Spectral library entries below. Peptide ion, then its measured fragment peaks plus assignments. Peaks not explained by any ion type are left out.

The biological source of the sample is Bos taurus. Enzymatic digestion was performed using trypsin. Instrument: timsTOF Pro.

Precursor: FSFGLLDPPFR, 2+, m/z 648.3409
207.113|5.3% = a2
217.099|9.1% = b2-H2O
292.125|3.5% = int SFG
318.179|4.2% = int FGL
364.161|4.3% = b3-H2O
405.212|5.4% = int SFGL
439.198|6.8% = b4
499.266|8.6% = y4-NH3
516.289|100.0% = y4
631.315|26.5% = y5
639.828|3.6% = prec-NH3(2+)
744.402|24.3% = y6
857.488|23.9% = y7
914.501|30.4% = y8
1061.571|11.1% = y9
Chance of being right: 99%

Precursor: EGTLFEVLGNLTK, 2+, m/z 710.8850
270.108|10.2% = b3-H2O
285.157|6.4% = int LGN
288.118|7.9% = b3
383.189|13.8% = b4-H2O
390.204|5.0% = int LFE
401.201|6.5% = b4
502.267|7.5% = y9-NH3(2+)
530.259|17.6% = b5-H2O
532.306|45.7% = y5
548.270|7.3% = b5
637.359|5.8% = y12-H2O(2+)
645.390|49.8% = y6
677.315|4.0% = b6
701.878|6.8% = prec-H2O(2+)
744.458|54.2% = y7
758.372|8.2% = b7-H2O
776.379|9.4% = b7
855.483|16.0% = y8-H2O
873.499|88.0% = y8
1002.551|8.1% = y9-H2O
1020.570|100.0% = y9
1133.654|12.0% = y10
1234.703|4.4% = y11
Chance of being right: 99%